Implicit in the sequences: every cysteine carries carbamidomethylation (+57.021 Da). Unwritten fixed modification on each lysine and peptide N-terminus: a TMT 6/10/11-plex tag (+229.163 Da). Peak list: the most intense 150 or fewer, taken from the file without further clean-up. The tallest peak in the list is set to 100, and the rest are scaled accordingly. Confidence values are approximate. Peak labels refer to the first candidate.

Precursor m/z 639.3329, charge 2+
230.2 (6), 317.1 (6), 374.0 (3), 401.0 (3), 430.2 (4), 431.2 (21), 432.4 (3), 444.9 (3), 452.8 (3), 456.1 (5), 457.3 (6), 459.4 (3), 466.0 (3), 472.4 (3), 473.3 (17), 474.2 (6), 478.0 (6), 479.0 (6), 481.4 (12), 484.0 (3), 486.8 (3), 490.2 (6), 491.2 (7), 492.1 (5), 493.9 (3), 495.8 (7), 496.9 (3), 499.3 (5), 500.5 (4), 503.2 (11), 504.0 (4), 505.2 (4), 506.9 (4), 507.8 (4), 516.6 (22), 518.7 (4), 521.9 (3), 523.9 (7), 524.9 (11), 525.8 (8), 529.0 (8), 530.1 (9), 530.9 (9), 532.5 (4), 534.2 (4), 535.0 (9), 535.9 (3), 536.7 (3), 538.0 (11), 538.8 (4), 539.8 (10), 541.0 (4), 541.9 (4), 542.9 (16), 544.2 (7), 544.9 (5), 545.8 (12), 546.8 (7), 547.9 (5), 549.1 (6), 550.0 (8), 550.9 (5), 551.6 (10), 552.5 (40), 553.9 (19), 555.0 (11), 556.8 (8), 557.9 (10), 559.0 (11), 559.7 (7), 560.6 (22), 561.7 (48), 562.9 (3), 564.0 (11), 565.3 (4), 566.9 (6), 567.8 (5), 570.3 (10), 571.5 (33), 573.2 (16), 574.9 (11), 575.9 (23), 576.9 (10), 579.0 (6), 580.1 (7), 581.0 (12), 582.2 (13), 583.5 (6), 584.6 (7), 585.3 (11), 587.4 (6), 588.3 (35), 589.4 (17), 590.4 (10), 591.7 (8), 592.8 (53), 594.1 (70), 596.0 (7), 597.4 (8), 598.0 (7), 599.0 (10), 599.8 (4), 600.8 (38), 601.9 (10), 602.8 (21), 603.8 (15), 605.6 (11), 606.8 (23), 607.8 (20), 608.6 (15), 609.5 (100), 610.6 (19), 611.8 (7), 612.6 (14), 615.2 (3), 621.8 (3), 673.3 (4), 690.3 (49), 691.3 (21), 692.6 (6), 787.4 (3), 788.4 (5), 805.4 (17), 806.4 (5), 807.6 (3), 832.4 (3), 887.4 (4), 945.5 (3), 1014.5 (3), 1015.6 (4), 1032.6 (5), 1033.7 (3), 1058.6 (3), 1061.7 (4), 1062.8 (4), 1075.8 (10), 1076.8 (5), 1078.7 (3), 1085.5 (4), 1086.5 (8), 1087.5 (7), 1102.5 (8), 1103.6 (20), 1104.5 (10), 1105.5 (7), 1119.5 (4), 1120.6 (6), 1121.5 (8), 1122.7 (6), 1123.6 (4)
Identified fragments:
y5: 431.2
y7: 690.3
y8: 805.4
b2: 473.3
b3: 588.3
b8: 1032.6
b9: 1103.6
b9²⁺: 552.5
y7-NH3: 673.3
y8-H2O: 787.4
b3-H2O: 570.3
b6-NH3: 887.4
b8-H2O: 1014.5
b9-H2O: 1085.5
b9-NH3: 1086.5
y9²⁺ or b7²⁺: 481.4
b2 M+1: 474.2
b3 M+1: 589.4
y7 M+1: 691.3
y8 M+1: 806.4
b8 M+1: 1033.7
b9-NH3 M+1: 1087.5
b9 M+1: 1104.5
Candidate sequences:
  SRDCVGGAAR [0.99]
Modified residues: only the fixed ones
Calculated mass: 1276.6509 Da
Bond coverage: 5 of 9
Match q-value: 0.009
Protein: Thioredoxin domain-containing protein (PECAL_6P18010, A0A8J2X4E4)
Residues: 166-175
Species: Pelagomonas calceolata
Precursor neutral mass: 1276.651 Da

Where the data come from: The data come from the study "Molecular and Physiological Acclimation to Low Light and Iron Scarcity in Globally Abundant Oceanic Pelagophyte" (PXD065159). Species: Pelagomonas calceolata. The sample: strain: CCMP1756; material: cells; medium: Aquil synthetic seawater; mixed conditions: iron replete, deplete and resupply at high and low light, day and night, plus pooled reference; fraction: 10. Cleaved with trypsin. Instrument: LTQ Orbitrap Velos (fragmentation by CID). Low-resolution MS/MS; allow 0.5 m/z on fragment masses.